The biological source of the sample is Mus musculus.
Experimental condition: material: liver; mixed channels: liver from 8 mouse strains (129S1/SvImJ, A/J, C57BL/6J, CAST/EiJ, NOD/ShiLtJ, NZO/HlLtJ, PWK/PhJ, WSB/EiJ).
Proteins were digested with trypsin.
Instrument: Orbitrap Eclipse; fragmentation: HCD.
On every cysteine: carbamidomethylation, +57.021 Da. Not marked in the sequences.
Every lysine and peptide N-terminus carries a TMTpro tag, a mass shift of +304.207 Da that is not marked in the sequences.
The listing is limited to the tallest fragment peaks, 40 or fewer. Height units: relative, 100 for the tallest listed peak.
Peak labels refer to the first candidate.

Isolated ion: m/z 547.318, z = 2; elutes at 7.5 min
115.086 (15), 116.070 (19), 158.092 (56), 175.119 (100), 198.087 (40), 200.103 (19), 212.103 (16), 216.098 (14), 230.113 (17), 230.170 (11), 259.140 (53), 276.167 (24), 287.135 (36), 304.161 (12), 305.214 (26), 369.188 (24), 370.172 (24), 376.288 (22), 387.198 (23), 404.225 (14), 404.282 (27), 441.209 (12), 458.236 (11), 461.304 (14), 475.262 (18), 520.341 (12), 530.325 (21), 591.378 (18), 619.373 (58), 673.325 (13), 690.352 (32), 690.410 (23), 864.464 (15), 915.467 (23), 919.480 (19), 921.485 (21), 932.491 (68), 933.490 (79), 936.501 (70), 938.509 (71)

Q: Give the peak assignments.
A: y1 (175.119), y2 (276.167), y3 (404.225), y4 (475.262), y7 (690.352), b1 (404.282), b2 (461.304), b4 (619.373), b5 (690.410), y1-NH3 (158.092), y2-NH3 (259.140), y3-NH3 (387.198), y4-NH3 (458.236), y7-NH3 (673.325), b3-H2O (530.325), a1 (376.288), a3 (520.341), a4 (591.378), internal-GSA-H2O (198.087), internal-AQ (200.103), internal-QT-H2O (212.103), internal-GSA (216.098), internal-QT (230.113), internal-GSAA (287.135), cleaved tag (305.214)

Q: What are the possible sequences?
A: VGSAAQTR - high

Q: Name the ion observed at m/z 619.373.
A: The peak at m/z 619.373 comes from b4, that is, the first 4 residues (VGSA), charge 1+.